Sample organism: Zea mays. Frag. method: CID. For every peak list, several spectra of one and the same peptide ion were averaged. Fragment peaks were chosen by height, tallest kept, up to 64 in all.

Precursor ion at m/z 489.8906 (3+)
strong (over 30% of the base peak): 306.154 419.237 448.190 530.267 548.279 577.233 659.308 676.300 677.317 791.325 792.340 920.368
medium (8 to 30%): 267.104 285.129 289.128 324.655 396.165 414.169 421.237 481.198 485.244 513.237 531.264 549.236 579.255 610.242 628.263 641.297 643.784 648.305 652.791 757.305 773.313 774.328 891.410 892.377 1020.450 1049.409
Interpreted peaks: 306.154 y2+ +MR; 419.237 y3+ +L; 548.279 y4+ +E; 677.317 y5+ +E; 792.340 y6+ +D; 891.410 y7+ +V; 1020.450 y8+ +E; 579.255 y9++ +H; 652.791 y10++ +F; 448.190 b3+ +YFH; 577.233 b4+ +E; 676.300 b5+ +V; 791.325 b6+ +D; 396.165 b6++; 920.368 b7+ +E; 1049.409 b8+ +E; 530.267 y4-H2O+; 659.308 y5-H2O+; 774.328 y6-H2O+; 643.784 y10-H2O++; 773.313 b6-H2O+; 549.236 a4+; 648.305 a5+; 892.377 a7+; 267.104 internal HE; 285.129 internal FH; 414.169 internal FHE; 481.198 internal HEVD; 513.237 internal FHEV; 531.264 y4-H2O+ iso1
Proposed peptide: YFHEVDEELMR
Chance of being right: 99%
Alternative assignments: none found
Chemical formula: C65H94N16O21S
Backbone bonds with an ion: 9 of 10
Order not shown by the fragments: M10-R11